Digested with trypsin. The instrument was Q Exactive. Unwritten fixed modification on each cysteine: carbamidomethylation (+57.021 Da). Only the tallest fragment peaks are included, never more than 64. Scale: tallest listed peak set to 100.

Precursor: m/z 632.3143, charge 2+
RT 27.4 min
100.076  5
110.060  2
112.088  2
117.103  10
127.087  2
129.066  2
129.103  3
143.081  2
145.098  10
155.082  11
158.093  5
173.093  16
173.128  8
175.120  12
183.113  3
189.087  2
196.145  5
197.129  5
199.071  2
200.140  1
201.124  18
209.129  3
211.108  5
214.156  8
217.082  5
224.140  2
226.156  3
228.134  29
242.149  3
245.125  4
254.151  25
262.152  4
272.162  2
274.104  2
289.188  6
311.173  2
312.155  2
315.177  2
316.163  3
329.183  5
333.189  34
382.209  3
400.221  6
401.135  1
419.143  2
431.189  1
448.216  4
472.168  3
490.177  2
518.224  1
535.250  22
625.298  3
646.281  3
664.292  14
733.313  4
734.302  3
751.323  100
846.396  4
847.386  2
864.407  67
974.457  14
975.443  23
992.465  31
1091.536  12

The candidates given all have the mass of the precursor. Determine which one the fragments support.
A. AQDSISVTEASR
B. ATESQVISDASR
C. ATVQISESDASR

Option C. Count the b and y ions that match: 3 for A, 7 for B and 13 for C.

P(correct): 0.99
Identified fragments:
112.088	Imm-R-NH3
145.098	a2
155.082	b2-H2O
158.093	y1-NH3
173.093	b2
173.128	internal-TV-CO
175.120	y1
183.113	internal-TV-H2O
189.087	internal-SE-CO
199.071	internal-SE-H2O
200.140	internal-VQ-CO
201.124	internal-TV
214.156	internal-QI-CO
217.082	internal-SE
228.134	internal-VQ
242.149	internal-QI
245.125	y2-NH3
254.151	b3-H2O
262.152	y2
272.162	b3
274.104	internal-SDA
311.173	internal-TVQ-H2O
315.177	y3-H2O
316.163	y3-NH3
329.183	internal-TVQ
333.189	y3
382.209	b4-H2O
400.221	b4
419.143	internal-SESD
431.189	y4-NH3
448.216	y4
518.224	y5-NH3
535.250	y5
646.281	y6-H2O
664.292	y6
733.313	y7-H2O
734.302	y7-NH3
751.323	y7
846.396	y8-H2O
847.386	y8-NH3
864.407	y8
974.457	y9-H2O
975.443	y9-NH3
992.465	y9
1091.536	y10